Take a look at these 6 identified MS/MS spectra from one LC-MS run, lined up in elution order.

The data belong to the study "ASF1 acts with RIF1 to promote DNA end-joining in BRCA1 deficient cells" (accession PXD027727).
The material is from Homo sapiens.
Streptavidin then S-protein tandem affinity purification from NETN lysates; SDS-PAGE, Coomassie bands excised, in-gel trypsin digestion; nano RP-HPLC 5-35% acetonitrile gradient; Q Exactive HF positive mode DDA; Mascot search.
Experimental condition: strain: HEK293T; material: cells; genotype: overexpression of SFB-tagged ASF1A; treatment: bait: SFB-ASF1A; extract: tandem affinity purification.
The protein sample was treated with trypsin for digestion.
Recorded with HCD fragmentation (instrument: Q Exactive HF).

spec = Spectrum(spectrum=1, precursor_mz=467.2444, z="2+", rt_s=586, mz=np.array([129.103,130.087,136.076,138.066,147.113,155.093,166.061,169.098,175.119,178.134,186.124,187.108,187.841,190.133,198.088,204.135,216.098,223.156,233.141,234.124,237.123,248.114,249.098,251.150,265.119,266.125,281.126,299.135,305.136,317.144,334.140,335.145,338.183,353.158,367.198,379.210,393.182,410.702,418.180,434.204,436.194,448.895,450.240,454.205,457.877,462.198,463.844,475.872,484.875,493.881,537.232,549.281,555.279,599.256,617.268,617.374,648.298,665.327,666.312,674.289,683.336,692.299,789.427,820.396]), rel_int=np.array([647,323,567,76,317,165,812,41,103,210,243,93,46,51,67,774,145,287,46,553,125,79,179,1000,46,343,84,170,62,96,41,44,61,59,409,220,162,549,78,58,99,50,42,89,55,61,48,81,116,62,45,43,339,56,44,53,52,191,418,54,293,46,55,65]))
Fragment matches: 147.113 is y1; 204.135 is y2; 367.198 is y3; 555.279 is y5; 683.336 is y6; 820.396 is y7; 410.702 is y7 2+; 251.150 is b2; 379.210 is b3; 129.103 is y1-H2O; 130.087 is y1-NH3; 186.124 is y2-H2O; 187.108 is y2-NH3; 450.240 is y4-H2O; 665.327 is y6-H2O; 666.312 is y6-NH3; 233.141 is b2-H2O; 549.281 is b5-H2O; 223.156 is a2; 198.088 is int QS-H2O; 216.098 is int QS; 237.123 is int TY-CO; 265.119 is int TY; 266.125 is int HQ; 299.135 is int QST-H2O; 317.144 is int QST; 335.145 is int HQS-H2O; 353.158 is int HQS; 454.205 is int HQST; 136.076 is Y immonium
Best match: IHQSTYGK
Confidence: confident, 99%
Close rivals: -
Error: +2.9 ppm; Bonds covered: 6 of 7; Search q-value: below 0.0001; Protein's organism: Homo sapiens; Observed mass: 932.474 Da

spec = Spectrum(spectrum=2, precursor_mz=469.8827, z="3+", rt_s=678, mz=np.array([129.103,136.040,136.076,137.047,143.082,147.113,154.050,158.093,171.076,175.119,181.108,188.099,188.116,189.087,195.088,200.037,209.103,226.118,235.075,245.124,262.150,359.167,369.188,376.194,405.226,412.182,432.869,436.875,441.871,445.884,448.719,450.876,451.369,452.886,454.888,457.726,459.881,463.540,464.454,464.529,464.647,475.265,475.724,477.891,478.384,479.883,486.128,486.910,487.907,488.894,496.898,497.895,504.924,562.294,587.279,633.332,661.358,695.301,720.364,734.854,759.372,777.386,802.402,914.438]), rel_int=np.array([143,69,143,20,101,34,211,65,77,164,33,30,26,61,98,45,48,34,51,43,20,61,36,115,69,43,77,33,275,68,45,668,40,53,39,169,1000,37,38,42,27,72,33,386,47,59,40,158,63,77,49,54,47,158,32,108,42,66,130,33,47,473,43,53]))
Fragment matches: 175.119 is y1; 262.150 is y2; 376.194 is y3; 475.265 is y4; 562.294 is y5; 633.332 is y6; 720.364 is y7; 777.386 is y8; 914.438 is y9; 457.726 is y9 2+; 587.279 is y12 2+; 235.075 is b2; 158.093 is y1-NH3; 245.124 is y2-NH3; 359.167 is y3-NH3; 759.372 is y8-H2O; 448.719 is y9-H2O 2+; 171.076 is b2-CH4SO
Best match: SM[+15.9949]TSAHGSASVNSR
Confidence: confident, 99%
Close rivals: -
Error: +3.9 ppm; Bonds covered: 10 of 13; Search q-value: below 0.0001; Protein's organism: Homo sapiens; Observed mass: 1406.626 Da

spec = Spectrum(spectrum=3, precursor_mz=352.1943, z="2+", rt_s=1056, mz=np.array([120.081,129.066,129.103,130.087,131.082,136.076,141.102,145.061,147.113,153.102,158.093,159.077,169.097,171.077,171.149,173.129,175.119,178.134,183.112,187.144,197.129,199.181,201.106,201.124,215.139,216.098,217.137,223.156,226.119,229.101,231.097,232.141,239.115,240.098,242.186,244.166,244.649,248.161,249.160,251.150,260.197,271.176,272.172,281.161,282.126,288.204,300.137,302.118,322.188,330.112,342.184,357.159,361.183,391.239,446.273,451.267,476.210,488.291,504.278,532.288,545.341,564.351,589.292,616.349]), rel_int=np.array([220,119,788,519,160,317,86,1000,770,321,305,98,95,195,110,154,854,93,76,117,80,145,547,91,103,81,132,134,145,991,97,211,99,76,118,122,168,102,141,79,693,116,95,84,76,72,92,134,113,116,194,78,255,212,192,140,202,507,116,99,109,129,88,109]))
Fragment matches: 147.113 is y1; 260.197 is y2; 391.239 is y3; 488.291 is y4; 244.649 is y4 2+; 616.349 is y6; 145.061 is b2; 216.098 is b3; 129.103 is y1-H2O; 130.087 is y1-NH3; 242.186 is y2-H2O; 226.119 is int GAP; 300.137 is int APM; 342.184 is int PMI; 357.159 is int GAPM
Best match: SGAPMIK
Confidence: confident, 99%
Close rivals: -
Error: +0.9 ppm; Bonds covered: 6 of 6; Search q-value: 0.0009; Protein's organism: Homo sapiens; Observed mass: 702.374 Da

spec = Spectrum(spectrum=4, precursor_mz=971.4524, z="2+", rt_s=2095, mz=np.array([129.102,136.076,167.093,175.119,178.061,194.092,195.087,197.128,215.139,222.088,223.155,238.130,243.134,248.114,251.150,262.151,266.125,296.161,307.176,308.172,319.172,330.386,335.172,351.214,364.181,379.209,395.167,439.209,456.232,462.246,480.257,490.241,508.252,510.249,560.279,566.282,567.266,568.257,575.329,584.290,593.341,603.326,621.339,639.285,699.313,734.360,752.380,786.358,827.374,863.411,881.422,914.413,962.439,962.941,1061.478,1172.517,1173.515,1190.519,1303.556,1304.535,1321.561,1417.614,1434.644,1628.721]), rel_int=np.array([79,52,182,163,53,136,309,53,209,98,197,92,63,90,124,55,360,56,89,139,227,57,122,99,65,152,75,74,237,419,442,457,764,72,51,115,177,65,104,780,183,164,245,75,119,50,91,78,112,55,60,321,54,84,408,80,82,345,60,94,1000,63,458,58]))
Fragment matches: 175.119 is y1; 262.151 is y2; 319.172 is y3; 456.232 is y4; 584.290 is y5; 699.313 is y6; 827.374 is y7; 914.413 is y8; 1061.478 is y9; 1190.519 is y10; 1321.561 is y11; 1434.644 is y12; 786.358 is y13 2+; 1628.721 is y14; 243.134 is b2; 508.252 is b5; 621.339 is b6; 752.380 is b7; 881.422 is b8; 439.209 is y4-NH3; 566.282 is y5-H2O; 567.266 is y5-NH3; 1172.517 is y10-H2O; 1303.556 is y11-H2O; 1304.535 is y11-NH3; 1417.614 is y12-NH3; 296.161 is b3-H2O; 490.241 is b5-H2O; 603.326 is b6-H2O; 734.360 is b7-H2O; 863.411 is b8-H2O; 215.139 is a2; 480.257 is a5; 593.341 is a6; 962.439 is p-H2O 2+; 962.941 is p-NH3 2+; 167.093 is int GH-CO; 195.087 is int GH; 223.155 is int HI-CO; 238.130 is int QH-CO; 251.150 is int HI; 266.125 is int QH; 308.172 is int GHI; 379.209 is int IAGH; 1173.515 is y10-H2O iso1
Best match: EIAGHIMEFSQDQHGSR
Confidence: confident, 99%
Close rivals: -
Error: +5.3 ppm; Bonds covered: 15 of 16; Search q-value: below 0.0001; Protein's organism: Homo sapiens; Observed mass: 1940.890 Da

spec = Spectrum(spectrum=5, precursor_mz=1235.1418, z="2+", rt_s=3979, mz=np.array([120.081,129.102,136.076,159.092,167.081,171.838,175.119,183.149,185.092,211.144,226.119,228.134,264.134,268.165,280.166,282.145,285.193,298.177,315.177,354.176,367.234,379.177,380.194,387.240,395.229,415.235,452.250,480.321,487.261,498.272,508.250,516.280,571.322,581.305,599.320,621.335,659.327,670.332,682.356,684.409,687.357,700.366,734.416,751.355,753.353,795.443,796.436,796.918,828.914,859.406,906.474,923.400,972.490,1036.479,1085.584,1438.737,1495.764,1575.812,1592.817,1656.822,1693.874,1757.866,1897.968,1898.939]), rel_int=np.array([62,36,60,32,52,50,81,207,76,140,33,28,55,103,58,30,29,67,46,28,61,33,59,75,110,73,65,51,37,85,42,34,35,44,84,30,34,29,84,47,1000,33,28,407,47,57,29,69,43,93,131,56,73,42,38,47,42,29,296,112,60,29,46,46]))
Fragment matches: 175.119 is y1; 379.177 is y3; 751.355 is y6; 923.400 is y8; 1036.479 is y9; 1656.822 is y15; 828.914 is y15 2+; 1757.866 is y16; 211.144 is b2; 298.177 is b3; 395.229 is b4; 315.177 is y3-CH4SO; 687.357 is y6-CH4SO; 859.406 is y8-CH4SO; 972.490 is y9-CH4SO; 1438.737 is y13-CH4SO; 1495.764 is y14-CH4SO; 1592.817 is y15-CH4SO; 796.918 is y15-CH4SO 2+; 1693.874 is y16-CH4SO; 1897.968 is y18-CH4SO; 280.166 is b3-H2O; 795.443 is b8-H2O; 183.149 is a2; 367.234 is a4; 264.134 is int PSP-H2O; 268.165 is int PIG; 282.145 is int PSP; 354.176 is int PQQ; 380.194 is int PGPQ; 415.235 is int PIGF; 452.250 is int PSPIG; 508.250 is int PGPQQ; 516.280 is int PIGFT; 599.320 is int PSPIGF; 621.335 is int PGPQQL; 120.081 is F immonium
Best match: IPSPIGFTPGPQQLLGDPFQGM[+15.9949]R
Confidence: probable, 90%
Close rivals: -
Error: +6.8 ppm; Bonds covered: 10 of 22; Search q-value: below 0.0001; Protein's organism: Homo sapiens; Observed mass: 2468.269 Da

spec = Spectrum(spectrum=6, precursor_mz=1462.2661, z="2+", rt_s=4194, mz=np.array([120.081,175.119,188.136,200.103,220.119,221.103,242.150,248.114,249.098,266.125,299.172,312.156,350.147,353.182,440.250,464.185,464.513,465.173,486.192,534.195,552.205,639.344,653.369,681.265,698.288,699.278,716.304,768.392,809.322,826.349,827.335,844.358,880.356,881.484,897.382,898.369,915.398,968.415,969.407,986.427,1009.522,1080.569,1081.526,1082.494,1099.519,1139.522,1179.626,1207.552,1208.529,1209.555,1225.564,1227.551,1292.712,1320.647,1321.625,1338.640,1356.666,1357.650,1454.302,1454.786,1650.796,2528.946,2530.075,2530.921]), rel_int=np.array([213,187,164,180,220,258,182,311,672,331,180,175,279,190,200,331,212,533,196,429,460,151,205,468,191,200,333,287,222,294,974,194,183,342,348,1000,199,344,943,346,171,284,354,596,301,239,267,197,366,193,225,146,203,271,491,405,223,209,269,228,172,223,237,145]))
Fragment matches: 266.125 is b2; 716.304 is b6; 844.358 is b7; 915.398 is b8; 986.427 is b9; 1099.519 is b10; 1356.666 is b13; 248.114 is b2-H2O; 249.098 is b2-NH3; 350.147 is b3-NH3; 464.185 is b4-H2O; 465.173 is b4-NH3; 552.205 is b5-NH3; 698.288 is b6-H2O; 699.278 is b6-NH3; 826.349 is b7-H2O; 827.335 is b7-NH3; 897.382 is b8-H2O; 898.369 is b8-NH3; 968.415 is b9-H2O; 969.407 is b9-NH3; 1082.494 is b10-NH3; 1139.522 is b11-NH3; 1225.564 is b12-H2O; 1338.640 is b13-H2O; 1650.796 is b16-NH3; 200.103 is int QA; 242.150 is int LQ; 299.172 is int QAV; 312.156 is int PVD; 440.250 is int PVDK; 639.344 is int PVDKAQ; 120.081 is F immonium
Best match: QHTDSFQAALGSLPVDKAQELQAVLGLS
Confidence: probable, 90%
Close rivals: -
Error: +3.1 ppm; Bonds covered: 7 of 27; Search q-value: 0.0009; Protein's organism: Homo sapiens; Observed mass: 2922.518 Da